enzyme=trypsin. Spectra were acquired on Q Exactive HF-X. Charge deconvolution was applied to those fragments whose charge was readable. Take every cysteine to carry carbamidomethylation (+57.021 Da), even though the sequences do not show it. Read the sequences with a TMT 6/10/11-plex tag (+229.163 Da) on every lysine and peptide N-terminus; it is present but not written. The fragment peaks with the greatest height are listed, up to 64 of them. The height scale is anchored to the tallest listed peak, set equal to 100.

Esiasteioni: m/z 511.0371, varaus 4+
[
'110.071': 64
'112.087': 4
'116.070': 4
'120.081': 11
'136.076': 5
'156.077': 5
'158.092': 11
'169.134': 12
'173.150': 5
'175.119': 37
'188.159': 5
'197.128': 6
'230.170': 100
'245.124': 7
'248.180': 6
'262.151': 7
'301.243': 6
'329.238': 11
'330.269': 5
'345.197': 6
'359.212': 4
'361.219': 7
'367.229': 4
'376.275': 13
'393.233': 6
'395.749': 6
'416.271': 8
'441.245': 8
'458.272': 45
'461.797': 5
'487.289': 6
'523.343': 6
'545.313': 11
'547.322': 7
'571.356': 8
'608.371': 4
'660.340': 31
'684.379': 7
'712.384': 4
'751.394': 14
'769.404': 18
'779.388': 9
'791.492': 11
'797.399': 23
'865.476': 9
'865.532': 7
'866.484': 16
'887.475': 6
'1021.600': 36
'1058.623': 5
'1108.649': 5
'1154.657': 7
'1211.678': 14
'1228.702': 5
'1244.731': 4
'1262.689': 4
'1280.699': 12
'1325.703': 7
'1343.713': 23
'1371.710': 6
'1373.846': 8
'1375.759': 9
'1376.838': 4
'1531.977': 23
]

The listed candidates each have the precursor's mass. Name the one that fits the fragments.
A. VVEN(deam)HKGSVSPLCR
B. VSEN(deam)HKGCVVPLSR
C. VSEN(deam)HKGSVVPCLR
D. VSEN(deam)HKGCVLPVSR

VSEN(deam)HKGCVLPVSR (D).

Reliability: firm, 99%
Matched peaks:
110.071,imm. H
112.087,imm. R-NH3
158.092,y1-NH3
169.134,int. PV-CO
175.119,y1
197.128,int. PV
230.170,whole tag
245.124,y2-NH3
262.151,y2
301.243,a1
329.238,b1
361.219,y3
416.271,b2
441.245,y4-NH3
458.272,y4
545.313,b3
571.356,y5
660.340,b4
769.404,a5
779.388,b5-H2O
797.399,b5
887.475,y8
1154.657,b6
1211.678,b7
1244.731,y9
1343.713,a8
1371.710,b8